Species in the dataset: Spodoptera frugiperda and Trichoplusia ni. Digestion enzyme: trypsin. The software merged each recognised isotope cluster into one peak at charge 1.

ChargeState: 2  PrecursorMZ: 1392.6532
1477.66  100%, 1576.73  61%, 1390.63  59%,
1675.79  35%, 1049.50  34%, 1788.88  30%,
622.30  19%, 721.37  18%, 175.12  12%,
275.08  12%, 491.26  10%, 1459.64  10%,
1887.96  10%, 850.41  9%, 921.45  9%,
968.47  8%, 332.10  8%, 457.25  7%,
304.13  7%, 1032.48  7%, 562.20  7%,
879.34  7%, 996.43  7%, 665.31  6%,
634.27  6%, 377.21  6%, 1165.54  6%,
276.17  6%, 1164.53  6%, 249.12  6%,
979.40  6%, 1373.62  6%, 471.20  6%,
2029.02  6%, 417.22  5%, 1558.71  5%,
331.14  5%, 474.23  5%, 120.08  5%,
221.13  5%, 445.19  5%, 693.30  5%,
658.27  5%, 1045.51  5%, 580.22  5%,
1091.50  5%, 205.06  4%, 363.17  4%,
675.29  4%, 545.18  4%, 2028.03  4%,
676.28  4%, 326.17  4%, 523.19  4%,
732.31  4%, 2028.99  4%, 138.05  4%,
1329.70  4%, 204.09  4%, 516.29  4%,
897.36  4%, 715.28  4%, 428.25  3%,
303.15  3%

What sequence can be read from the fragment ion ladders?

With m/z 1392.6532 and charge 2+, the precursor has a neutral mass of 2783.292 Da.

From a start of water plus a proton (19.018), the y ions read from the C-terminal end:
y1 175.12: +156.10 = R
y2 276.17: +101.05 = T
y3 377.21: +101.04 = T
y4 491.26: +114.05 = N
y5 622.30: +131.04 = M
y6 721.37: +99.07 = V
y7 850.41: +129.04 = E
y8 921.45: +71.04 = A
y9 1049.50: +128.05 = Q
y10 1164.53: +115.03 = D
y12 1390.63: +226.10 = perhaps E + P (order unknown)
y13 1477.66: +87.03 = S
y14 1576.73: +99.07 = V
y15 1675.79: +99.06 = V
y16 1788.88: +113.09 = L/I
y17 1887.96: +99.08 = V
From the end of the y ladder to the whole peptide (MH+): 896.34 = unidentified residues

b ions: N-terminus first, starting mass one proton (1.007):
b2 249.12: +248.11 = perhaps F + T (order unknown)
b3 363.17: +114.05 = N
b4 523.19: +160.02 = C(+57.02)
b5 580.22: +57.03 = G
b6 693.30: +113.08 = L/I
b8 897.36: +204.06 = perhaps G + M(+15.99) (order unknown)
b9 996.43: +99.07 = V

Together the steps give [248.11]NC[Carbamidomethyl]GL[204.06]VLVVS[226.10]DQAEVMNTTR, with each open stretch written as its mass. L is written for L/I.

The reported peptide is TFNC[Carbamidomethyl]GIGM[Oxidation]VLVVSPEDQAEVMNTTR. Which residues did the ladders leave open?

248.11: TF, 248.116 by calculation
204.06: GM[Oxidation], 204.057 by calculation
226.10: PE, 226.095 by calculation
Calculated mass 2783.293 Da; observed 2783.292 Da.

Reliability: firm, 99%
Peak annotations:
- Imm-F, 120.08
- y1, 175.12
- int. GM[Oxidation], 205.06
- a2, 221.13
- b2, 249.12
- int. NC[Carbamidomethyl], 275.08
- y2, 276.17
- int. GM[Oxidation]V, 304.13
- int. C[Carbamidomethyl]GI, 331.14
- int. NC[Carbamidomethyl]G, 332.10
- b3, 363.17
- y3, 377.21
- int. IGM[Oxidation]V, 417.22
- int. NC[Carbamidomethyl]GI, 445.19
- y4-NH3, 474.23
- y4, 491.26
- b4, 523.19
- b5, 580.22
- y5, 622.30
- a6, 665.31
- b6-H2O, 675.29
- b6-NH3, 676.28
- b6, 693.30
- y6, 721.37
- b7-H2O, 732.31
- y7, 850.41
- b8, 897.36
- y8, 921.45
- b9-NH3, 979.40
- b9, 996.43
- y9-NH3, 1032.48
- b10-CH4SO, 1045.51
- y9, 1049.50
- b10-H2O, 1091.50
- y10, 1164.53
- y10 isotope, 1165.54
- y12, 1390.63
- y13-H2O, 1459.64
- y13, 1477.66
- y14-H2O, 1558.71
- y14, 1576.73
- y15, 1675.79
- y16, 1788.88
- y17, 1887.96